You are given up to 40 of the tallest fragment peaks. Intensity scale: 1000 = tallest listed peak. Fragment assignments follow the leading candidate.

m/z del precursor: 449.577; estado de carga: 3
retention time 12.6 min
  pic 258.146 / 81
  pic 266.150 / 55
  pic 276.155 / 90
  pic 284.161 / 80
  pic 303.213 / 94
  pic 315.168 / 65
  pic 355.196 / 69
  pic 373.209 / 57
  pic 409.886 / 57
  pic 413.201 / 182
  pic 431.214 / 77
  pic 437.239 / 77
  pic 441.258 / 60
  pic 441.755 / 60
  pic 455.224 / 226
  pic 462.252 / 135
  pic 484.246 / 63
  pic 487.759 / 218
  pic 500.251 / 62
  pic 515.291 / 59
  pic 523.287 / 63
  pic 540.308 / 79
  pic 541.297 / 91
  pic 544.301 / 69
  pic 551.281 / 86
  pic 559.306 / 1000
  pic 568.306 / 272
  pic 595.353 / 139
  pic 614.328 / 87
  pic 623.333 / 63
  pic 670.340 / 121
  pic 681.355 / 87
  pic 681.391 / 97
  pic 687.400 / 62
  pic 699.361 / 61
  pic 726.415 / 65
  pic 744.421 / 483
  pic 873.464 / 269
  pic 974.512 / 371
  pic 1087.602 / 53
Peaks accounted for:
m/z 559.306: y5
m/z 744.421: y7
m/z 974.512: y9
m/z 873.464: y8
m/z 487.759: y9^2+
m/z 413.201: PSVE internal
m/z 462.252: y4
m/z 541.297: y5-18
m/z 276.155: y2
m/z 614.328: y12-18^2+
m/z 258.146: y2-18
m/z 284.161: PSV internal
m/z 437.239: y8^2+
m/z 355.196: b4-18
m/z 544.301: y10^2+
m/z 726.415: y7-18
m/z 623.333: y12^2+
m/z 687.400: y6
m/z 373.209: b4
m/z 266.150: PSV-18 internal
m/z 1087.602: y10
Suggested sequence: TGTITEGKPSVEK
Probability: 0.99
PTMs: none | Intensity explained: 67% | Bonds covered: 9 of 12 | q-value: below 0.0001 | Order not shown by the fragments: G2-T3, S10-V11, E12-K13

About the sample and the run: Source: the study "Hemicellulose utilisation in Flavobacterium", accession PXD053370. Species: Flavobacterium sp. F52. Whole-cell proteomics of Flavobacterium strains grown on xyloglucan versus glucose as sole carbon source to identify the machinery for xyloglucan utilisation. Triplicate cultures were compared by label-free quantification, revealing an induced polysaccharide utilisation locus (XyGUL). Proteins were subjected to digestion with trypsin. The instrument used was Orbitrap Fusion.